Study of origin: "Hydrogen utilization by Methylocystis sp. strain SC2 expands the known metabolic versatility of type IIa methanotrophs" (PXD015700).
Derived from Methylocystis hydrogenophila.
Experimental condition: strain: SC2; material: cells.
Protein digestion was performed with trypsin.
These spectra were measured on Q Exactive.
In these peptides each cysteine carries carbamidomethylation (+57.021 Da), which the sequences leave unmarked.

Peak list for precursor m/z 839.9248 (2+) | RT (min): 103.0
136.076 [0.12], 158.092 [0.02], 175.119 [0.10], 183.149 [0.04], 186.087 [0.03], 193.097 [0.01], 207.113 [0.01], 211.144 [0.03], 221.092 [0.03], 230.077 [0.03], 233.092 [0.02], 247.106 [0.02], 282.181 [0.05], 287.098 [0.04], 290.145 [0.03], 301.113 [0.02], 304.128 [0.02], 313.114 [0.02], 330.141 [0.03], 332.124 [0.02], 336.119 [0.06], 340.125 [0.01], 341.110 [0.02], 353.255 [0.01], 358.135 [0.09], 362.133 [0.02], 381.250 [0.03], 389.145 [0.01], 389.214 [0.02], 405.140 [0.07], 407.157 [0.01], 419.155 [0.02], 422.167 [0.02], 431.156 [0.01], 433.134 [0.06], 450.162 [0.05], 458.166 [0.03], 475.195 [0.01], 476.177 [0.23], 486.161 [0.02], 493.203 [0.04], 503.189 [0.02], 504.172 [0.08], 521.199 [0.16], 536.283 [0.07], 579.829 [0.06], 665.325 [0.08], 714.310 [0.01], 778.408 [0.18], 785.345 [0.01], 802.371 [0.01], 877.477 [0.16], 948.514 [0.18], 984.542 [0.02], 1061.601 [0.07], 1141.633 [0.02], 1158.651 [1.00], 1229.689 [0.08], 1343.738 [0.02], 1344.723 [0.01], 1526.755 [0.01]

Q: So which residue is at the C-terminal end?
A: R, arginine.

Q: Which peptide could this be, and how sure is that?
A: YGDNAPLAVIEFVDR [firm, 99%]

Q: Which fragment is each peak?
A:
ion	m/z
y10	1158.65
y6	778.41
y8	948.51
b5	521.20
y7	877.48
imm(Y)	136.08
y1	175.12
internal GDNA	358.14
y11	1229.69
b5-NH3	504.17
y5	665.33
y9	1061.60
y4	536.28
b3	336.12
b4-NH3	433.13
y10^2	579.83
b4	450.16
internal APL	282.18
internal GDN	287.10
a5	493.20
internal PL-CO	183.15
internal PL	211.14
b2	221.09
y2	290.15
internal PLAV	381.25
internal DN	230.08
internal NA	186.09
y12	1343.74
y3	389.21
y1-NH3	158.09
internal DNA	301.11
b5-H2O	503.19
a4	422.17
y10-NH3	1141.63
b8	802.37
b8-NH3	785.35
a2	193.10
b7-NH3	714.31